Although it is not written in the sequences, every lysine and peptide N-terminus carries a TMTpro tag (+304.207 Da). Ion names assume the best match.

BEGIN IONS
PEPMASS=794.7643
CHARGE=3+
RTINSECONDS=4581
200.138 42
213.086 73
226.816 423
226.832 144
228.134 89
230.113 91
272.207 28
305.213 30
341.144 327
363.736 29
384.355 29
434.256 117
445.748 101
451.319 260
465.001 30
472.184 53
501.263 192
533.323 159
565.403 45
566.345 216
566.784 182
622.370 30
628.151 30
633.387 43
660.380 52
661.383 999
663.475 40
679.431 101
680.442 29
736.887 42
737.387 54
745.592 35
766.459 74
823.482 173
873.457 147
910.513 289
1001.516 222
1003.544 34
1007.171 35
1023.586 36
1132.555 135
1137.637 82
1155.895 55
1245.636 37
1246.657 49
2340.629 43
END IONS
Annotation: 451.319: y1 +K | 566.345: y2 +D | 679.431: y3 +L | 766.459: y4 +S | 823.482: y5 +G | 910.513: y6 +S | 1023.586: y7 +I | 1137.637: y8 +N | 434.256: b1 +E | 533.323: b2 +V | 661.383: b3 +Q | 873.457: b5 +PD | 1001.516: b6 +Q | 1132.555: b7 +M | 1245.636: b8 +I | 633.387: a3 | 200.138: VQ-CO internal | 213.086: PD internal | 228.134: VQ internal | 341.144: QPD internal | 472.184: PDQM internal | 305.213: cleaved tag
Hits:
1. EVQPDQMINISGSLDK: 99%
Molecular formula: C90[13C]14H174N22[15N]4O34S; Calculated mass: 2381.2758 Da; Cleavages seen: 14 of 15; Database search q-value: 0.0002; Neutral mass: 2381.271 Da; Stretches of unproven order: P4-D5

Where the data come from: enzyme=trypsin. The instrument was Orbitrap Fusion Lumos.